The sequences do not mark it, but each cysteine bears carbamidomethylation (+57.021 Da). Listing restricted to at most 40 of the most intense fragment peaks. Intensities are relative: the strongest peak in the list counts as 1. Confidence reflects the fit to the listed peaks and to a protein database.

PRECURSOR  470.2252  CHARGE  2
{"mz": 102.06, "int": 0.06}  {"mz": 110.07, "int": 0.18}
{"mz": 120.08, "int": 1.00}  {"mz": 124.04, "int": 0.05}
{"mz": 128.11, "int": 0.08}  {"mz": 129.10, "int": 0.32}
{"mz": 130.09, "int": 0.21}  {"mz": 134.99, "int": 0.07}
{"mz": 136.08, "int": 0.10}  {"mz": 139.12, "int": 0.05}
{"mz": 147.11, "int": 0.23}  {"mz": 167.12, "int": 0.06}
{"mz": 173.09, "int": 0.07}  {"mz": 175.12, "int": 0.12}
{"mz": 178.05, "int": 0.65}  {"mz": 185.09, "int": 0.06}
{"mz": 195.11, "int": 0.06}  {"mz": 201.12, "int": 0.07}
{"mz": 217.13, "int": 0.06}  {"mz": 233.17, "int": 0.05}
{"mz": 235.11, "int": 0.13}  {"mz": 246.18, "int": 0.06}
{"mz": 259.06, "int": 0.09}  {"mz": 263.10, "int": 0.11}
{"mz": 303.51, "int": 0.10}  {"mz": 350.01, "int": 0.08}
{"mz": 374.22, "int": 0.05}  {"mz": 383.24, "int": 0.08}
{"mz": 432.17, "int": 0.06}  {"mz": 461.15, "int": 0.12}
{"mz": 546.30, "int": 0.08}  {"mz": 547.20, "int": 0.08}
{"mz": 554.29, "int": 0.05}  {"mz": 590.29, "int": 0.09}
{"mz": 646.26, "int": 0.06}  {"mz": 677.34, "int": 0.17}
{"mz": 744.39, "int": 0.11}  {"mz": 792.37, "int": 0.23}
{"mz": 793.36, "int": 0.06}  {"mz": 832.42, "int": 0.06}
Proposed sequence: FDMYHVK - firm
PTMs: none
Formula: C44H62N10O11S
Matched intensity: 56%
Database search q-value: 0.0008
Protein: DUF47 family protein (KB449_24400, A0ABT6TQB3)
Location: 96-102
Peak identities:
- y1+, 147.11
- y2+, 246.18
- y3+, 383.24
- y4+, 546.30
- y5+, 677.34
- y6+, 792.37
- b2+, 263.10
- y1-H2O+, 129.10
- y1-NH3+, 130.09
- a2+, 235.11
- int MYH, 432.17
- int DMYH, 547.20
- imm(H), 110.07
- imm(F), 120.08
- imm(Y), 136.08

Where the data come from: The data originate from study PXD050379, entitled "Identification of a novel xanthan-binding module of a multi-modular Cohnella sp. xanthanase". The sample is from Cohnella sp. Conditions of this sample: strain: 56 VKM B-36720; genome: JAZDQE000000000; material: culture supernatant (secretome); extract: in-gel tryptic digest. Digest: trypsin. Data were collected with HCD fragmentation on Q Exactive HF.